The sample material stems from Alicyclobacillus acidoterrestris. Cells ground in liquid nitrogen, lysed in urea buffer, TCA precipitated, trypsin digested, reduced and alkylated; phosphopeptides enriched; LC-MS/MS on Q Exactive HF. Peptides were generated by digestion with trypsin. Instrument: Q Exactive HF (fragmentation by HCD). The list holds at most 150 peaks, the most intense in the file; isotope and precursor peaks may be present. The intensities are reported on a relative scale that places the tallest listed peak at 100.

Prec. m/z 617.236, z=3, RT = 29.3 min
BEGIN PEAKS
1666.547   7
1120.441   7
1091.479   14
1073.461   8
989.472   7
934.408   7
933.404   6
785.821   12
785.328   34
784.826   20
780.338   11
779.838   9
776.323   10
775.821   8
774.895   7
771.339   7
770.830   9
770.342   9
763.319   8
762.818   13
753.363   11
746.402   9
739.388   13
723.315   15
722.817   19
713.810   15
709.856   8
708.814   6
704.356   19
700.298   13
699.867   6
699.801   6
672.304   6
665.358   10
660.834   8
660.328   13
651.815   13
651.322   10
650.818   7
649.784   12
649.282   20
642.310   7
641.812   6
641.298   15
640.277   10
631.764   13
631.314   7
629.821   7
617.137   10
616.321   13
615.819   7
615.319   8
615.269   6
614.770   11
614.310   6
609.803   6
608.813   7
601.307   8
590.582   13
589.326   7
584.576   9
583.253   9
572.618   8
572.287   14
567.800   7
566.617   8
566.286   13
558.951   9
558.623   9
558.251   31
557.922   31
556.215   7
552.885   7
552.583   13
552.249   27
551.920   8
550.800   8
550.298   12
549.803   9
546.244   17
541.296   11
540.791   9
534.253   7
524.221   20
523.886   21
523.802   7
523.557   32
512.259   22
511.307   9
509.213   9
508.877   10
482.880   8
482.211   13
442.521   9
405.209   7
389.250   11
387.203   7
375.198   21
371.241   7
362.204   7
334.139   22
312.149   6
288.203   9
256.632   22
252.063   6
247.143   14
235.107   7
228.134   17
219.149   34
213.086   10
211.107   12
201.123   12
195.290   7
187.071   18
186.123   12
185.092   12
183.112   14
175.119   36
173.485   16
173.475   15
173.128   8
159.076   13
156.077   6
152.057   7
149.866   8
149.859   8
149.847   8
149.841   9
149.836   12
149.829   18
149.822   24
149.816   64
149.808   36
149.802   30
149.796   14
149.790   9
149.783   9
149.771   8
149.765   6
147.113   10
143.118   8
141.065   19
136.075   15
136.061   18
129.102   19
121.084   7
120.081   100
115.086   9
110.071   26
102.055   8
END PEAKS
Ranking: {"LNFS[Phospho]HGT[Phospho]YEEHAER": "likely, 75%", "LNFS[Phospho]HGTY[Phospho]EEHAER": "unlikely, 15%", "LNFSHGT[Phospho]Y[Phospho]EEHAER": "unlikely, 5%"}
Taxon: Alicyclobacillus acidoterrestris; Measured neutral mass: 1848.686 Da
Ions assigned for the first candidate: 175.119: y1; 512.259: y4; 256.632: y4²⁺; 641.298: y5; 770.342: y6; 933.404: y7; 228.134: b2; 375.198: b3; 312.149: y5-H2O²⁺; 1073.461: y9-H3PO4; 211.107: b2-NH3; 556.215: b9-H3PO4²⁺; 584.576: prec-H3PO4³⁺; 102.055: immonium E; 110.071: immonium H; 120.081: immonium F; 136.075: immonium Y; 121.084: immonium F+i; 771.339: y6+i; 934.408: y7+i